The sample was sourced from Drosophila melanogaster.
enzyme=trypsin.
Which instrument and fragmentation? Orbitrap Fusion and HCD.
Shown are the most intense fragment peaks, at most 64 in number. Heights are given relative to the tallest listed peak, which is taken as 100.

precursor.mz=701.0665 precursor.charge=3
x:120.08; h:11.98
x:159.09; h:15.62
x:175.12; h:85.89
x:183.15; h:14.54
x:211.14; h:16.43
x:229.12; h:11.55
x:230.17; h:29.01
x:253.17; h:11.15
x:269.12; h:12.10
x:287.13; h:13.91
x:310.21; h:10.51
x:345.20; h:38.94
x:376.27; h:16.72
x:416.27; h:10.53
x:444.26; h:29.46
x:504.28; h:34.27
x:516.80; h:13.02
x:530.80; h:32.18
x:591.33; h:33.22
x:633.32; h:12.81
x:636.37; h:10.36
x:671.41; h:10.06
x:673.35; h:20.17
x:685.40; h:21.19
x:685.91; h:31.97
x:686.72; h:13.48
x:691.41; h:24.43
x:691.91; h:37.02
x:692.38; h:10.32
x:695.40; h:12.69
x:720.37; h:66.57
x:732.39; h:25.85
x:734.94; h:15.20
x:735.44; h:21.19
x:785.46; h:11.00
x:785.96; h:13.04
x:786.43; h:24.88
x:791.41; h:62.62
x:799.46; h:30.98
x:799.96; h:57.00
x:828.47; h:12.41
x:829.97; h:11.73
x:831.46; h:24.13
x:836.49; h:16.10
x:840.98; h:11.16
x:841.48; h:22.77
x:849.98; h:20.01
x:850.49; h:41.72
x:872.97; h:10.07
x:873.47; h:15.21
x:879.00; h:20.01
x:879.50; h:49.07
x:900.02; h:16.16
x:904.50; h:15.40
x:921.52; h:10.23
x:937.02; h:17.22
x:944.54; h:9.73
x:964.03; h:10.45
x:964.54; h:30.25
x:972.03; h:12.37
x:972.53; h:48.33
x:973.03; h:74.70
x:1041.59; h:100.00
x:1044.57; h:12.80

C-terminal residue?
Arginine (R)

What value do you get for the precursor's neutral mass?
2100.178 Da, the result of (m/z minus 1.00728) times 3.

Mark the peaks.
  1041.59 y9
  175.12 y1
  720.37 b4
  791.41 b5
  799.96 b12++ isotope
  345.20 b1
  691.91 y12++ isotope
  504.28 y4
  591.33 b3
  530.80 b7++
  685.91 b10++ isotope
  799.46 b12++
  444.26 b2
  230.17 tag ion
  732.39 y6
  691.41 y12++
  831.46 y7
  685.40 b10++
  735.44 b11++ isotope
  849.98 b13++
  879.00 y15++
  211.14 internal PL
  904.50 b6
  734.94 b11++
  183.15 internal PL-CO
  287.13 y2-NH3
  633.32 y5
  695.40 prec-NH3+++
  120.08 immonium F
  229.12 internal VE
  840.98 b13-H2O++
  416.27 a2
  310.21 internal PLV
  964.03 b15++
  692.38 a4
  944.54 y8

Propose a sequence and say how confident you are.
(+229.16)-DVFEALRPLVVETVER (confidence 99%)

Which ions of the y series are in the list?
y1, y4, y5, y6, y7, y8, y9, y12 and y15.

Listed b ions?
b1, b2, b3, b4, b5, b6, b7, b10, b11, b12, b13 and b15.